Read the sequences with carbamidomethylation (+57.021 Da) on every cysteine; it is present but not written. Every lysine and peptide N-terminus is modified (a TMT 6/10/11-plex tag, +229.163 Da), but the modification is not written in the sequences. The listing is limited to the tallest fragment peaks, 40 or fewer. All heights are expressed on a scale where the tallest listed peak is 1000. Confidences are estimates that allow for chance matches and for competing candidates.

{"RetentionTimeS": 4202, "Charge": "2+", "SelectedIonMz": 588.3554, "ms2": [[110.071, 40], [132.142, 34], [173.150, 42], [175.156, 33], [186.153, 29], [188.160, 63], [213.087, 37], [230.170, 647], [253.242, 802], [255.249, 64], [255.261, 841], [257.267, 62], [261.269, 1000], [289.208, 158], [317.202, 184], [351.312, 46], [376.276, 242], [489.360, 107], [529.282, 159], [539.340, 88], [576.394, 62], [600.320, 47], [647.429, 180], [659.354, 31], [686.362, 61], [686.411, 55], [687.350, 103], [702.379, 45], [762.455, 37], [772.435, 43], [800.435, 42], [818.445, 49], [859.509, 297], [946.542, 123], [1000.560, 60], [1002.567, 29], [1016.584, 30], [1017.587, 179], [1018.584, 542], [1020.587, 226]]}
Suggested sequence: SPDASLK, probability 99%
Modified residues: only the fixed ones
Calculated monoisotopic mass: 1174.6963 Da
Precursor mass error: -0.1 ppm
Matched intensity: 34%
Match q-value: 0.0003
Protein: Outer dynein arm-docking complex subunit 4 (MGAL_10B020476, A0A8B6DRX3)
Observed mass: 1174.696 Da
Explained peaks: 230.170 is whole tag, 289.208 is a1+, 317.202 is b1+, 376.276 is y1+, 489.360 is y2+, 529.282 is b3+, 576.394 is y3+, 600.320 is b4+, 647.429 is y4+, 659.354 is a5+, 687.350 is b5+, 762.455 is y5+, 772.435 is a6+, 800.435 is b6+, 859.509 is y6+

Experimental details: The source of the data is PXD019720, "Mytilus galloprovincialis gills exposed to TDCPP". Sample: Mytilus galloprovincialis. The sample: run type: fraction series; material: gills; mixed conditions: control, solvent control (acetone) and TDCPP 10 µg/L at 7 and 28 days; extract: high pH reversed-phase peptide fraction; fraction: fraction 4. The protein sample was treated with trypsin for digestion. Acquisition instrument: LTQ Orbitrap Elite.